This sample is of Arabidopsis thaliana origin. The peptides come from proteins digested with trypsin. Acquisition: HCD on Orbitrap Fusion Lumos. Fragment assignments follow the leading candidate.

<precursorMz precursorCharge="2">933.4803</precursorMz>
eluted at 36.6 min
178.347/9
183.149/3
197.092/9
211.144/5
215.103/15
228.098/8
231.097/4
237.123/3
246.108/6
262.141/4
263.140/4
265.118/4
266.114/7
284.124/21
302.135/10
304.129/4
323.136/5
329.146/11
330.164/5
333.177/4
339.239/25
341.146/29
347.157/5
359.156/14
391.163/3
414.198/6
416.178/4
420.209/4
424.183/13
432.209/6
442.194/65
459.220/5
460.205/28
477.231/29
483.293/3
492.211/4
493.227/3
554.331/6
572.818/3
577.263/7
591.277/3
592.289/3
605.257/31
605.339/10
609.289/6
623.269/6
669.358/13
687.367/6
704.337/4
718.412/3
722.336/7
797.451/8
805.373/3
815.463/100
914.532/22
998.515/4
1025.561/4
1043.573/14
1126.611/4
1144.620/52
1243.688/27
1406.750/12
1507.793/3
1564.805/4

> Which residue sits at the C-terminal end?
K, that is, lysine.

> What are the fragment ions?
815.463 y8, 442.194 b5-18, 1144.620 y11, 605.257 b6-18, 341.146 b4-18, 477.231 y5, 460.205 b5, 1243.688 y12, 339.239 PLK internal, 914.532 y9, 284.124 b3-18, 215.103 b2, 1043.573 y10, 359.156 b4, 1406.750 y13, 302.135 b3, 197.092 b2-18, 228.098 TSG-18 internal, 797.451 y8-18, 722.336 b7, 623.269 b6, 554.331 PLKGSA internal, 246.108 TSG internal, 432.209 a5, 330.164 VTE internal, 459.220 y5-18, 211.144 PL internal, 347.157 TSGT internal, 262.141 y2, 231.097 TE internal, 1025.561 y10-18, 1126.611 y11-18, 333.177 y3, 265.118 TY internal, 420.209 y4, 263.140 YV internal, 1507.793 y14, 483.293 PLKGS internal, 718.412 y7, 183.149 PL-28 internal, 805.373 b8-18, 572.818 y11(2+), 237.123 TY-28 internal, 493.227 YVTE internal

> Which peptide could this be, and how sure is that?
(+42.01)-ATSGTYVTEVPLKGSADK
Match confidence: high, 99%

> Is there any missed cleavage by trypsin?
Cleavage was missed after K13, for a total of 1.

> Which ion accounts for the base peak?
m/z 815.463 corresponds to y8, i.e. the last 8 residues (PLKGSADK), charge 1+.

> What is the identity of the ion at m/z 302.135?
What appears at m/z 302.135 is b3, namely the first 3 residues (ATS), charge 1+.

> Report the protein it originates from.
MLP-like protein 329 (MLP329, Q9ZVF2), residues 2 to 19.